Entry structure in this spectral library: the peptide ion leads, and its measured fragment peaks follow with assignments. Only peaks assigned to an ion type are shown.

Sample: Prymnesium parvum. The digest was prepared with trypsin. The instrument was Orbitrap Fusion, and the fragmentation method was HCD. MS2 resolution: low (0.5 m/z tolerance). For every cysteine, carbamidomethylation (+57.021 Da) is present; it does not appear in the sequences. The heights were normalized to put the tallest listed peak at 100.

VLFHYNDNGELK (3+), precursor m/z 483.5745
1. x=129.08 intensity=56 assignment=y1-H2O
2. x=136.17 intensity=18 assignment=immonium Y
3. x=147.14 intensity=65 assignment=y1
4. x=185.20 intensity=100 assignment=a2
5. x=242.14 intensity=11 assignment=y2-H2O
6. x=260.20 intensity=60 assignment=y2
7. x=364.13 intensity=21 assignment=y9(3+)
8. x=446.23 intensity=15 assignment=y4
9. x=545.19 intensity=17 assignment=y9(2+)
10. x=560.38 intensity=14 assignment=y5
11. x=619.27 intensity=15 assignment=y10(2+)
12. x=658.33 intensity=17 assignment=y6-NH3
13. x=789.36 intensity=25 assignment=y7
14. x=952.47 intensity=45 assignment=y8
Reliability: 99%

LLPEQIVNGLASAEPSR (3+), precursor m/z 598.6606
1. x=157.17 intensity=11 assignment=y1-H2O
2. x=175.13 intensity=24 assignment=y1
3. x=199.23 intensity=68 assignment=a2
4. x=227.11 intensity=37 assignment=b2
5. x=323.68 intensity=6 assignment=y6(2+)
6. x=342.20 intensity=13 assignment=y3-NH3
7. x=359.15 intensity=84 assignment=y3
8. x=360.00 intensity=9 assignment=y3+i
9. x=454.31 intensity=7 assignment=b8(2+)
10. x=488.16 intensity=34 assignment=y4
11. x=489.14 intensity=8 assignment=y4+i
12. x=539.34 intensity=7 assignment=b10(2+)
13. x=559.29 intensity=38 assignment=y5
14. x=560.31 intensity=6 assignment=y5+i
15. x=581.45 intensity=7 assignment=b5
16. x=646.35 intensity=100 assignment=y6
17. x=647.36 intensity=15 assignment=y6+i
18. x=694.33 intensity=10 assignment=b6
19. x=717.38 intensity=81 assignment=y7
20. x=964.51 intensity=23 assignment=b9
21. x=965.70 intensity=6 assignment=b9+i
22. x=1001.54 intensity=12 assignment=y10
23. x=1100.69 intensity=11 assignment=y11
24. x=1213.76 intensity=7 assignment=y12
Reliability: 99%

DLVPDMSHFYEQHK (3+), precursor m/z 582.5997
1. x=136.09 intensity=34 assignment=immonium Y
2. x=147.14 intensity=15 assignment=y1
3. x=201.06 intensity=100 assignment=a2
4. x=213.11 intensity=36 assignment=b4(2+)
5. x=229.14 intensity=65 assignment=b2
6. x=284.09 intensity=6 assignment=y2
7. x=704.45 intensity=8 assignment=y5
8. x=709.83 intensity=39 assignment=y11(2+)
9. x=851.40 intensity=11 assignment=y6
10. x=1075.40 intensity=7 assignment=y8
Reliability: 99%